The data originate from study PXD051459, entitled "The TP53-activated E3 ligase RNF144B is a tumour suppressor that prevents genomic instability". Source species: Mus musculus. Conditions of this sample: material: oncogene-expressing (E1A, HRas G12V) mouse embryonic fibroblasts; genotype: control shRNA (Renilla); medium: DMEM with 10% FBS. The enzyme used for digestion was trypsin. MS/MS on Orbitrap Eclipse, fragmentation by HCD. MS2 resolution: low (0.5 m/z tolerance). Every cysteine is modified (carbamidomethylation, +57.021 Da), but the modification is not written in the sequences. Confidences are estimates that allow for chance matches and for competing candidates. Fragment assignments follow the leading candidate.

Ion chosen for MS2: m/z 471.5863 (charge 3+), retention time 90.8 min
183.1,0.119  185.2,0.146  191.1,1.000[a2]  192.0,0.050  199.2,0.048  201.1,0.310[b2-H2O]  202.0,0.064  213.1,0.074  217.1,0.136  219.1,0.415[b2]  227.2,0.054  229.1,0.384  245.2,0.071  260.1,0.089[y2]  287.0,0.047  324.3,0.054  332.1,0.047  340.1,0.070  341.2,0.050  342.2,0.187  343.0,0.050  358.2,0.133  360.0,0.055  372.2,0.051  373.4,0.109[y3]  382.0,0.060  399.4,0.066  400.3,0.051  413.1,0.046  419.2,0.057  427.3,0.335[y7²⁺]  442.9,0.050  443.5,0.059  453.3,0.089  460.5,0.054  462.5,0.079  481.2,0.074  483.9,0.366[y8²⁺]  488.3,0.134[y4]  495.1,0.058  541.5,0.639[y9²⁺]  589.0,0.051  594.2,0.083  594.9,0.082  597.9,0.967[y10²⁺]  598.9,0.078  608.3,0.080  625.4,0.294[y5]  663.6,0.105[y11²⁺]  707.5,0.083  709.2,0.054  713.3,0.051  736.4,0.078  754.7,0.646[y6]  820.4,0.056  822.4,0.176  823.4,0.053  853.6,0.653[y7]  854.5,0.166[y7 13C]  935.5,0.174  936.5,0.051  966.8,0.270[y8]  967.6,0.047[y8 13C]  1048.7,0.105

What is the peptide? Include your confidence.
1. SMLDIVEHDLLK (0.99)